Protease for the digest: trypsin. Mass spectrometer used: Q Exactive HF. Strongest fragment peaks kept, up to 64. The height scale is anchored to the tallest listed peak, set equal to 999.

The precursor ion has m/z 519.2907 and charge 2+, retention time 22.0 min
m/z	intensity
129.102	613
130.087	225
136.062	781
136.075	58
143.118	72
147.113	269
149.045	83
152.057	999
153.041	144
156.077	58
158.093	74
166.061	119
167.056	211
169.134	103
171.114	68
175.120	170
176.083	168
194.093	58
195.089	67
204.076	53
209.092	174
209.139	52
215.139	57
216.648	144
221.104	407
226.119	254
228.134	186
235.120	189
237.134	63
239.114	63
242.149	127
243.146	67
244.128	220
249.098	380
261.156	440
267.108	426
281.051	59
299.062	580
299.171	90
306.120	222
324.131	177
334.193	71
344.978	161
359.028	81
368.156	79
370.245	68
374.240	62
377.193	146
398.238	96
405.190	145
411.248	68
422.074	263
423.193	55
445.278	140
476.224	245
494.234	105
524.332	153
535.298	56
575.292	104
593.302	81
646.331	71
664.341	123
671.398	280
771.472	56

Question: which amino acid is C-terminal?
Lysine, K.

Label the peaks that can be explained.
* 147.11 = y1
* 261.16 = y2
* 374.24 = y3
* 445.28 = y4
* 771.47 = y8
* 267.11 = b2
* 324.13 = b3
* 423.19 = b4
* 494.23 = b5
* 593.30 = b6
* 664.34 = b7
* 129.10 = y1-H2O
* 130.09 = y1-NH3
* 243.15 = y2-H2O
* 244.13 = y2-NH3
* 249.10 = b2-H2O
* 306.12 = b3-H2O
* 405.19 = b4-H2O
* 476.22 = b5-H2O
* 575.29 = b6-H2O
* 646.33 = b7-H2O
* 239.11 = a2
* 228.13 = internal GVA
* 242.15 = internal AVA
* 299.17 = internal AIN
* 398.24 = internal VAIN

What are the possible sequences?
EHGVAVAINK, almost certain, 99%
Apparently also in the isolation window: TEHFIVHR/2 at m/z 519.78, with y1 175.12, b3 368.16, y3 411.25, y4 524.33, y5 671.40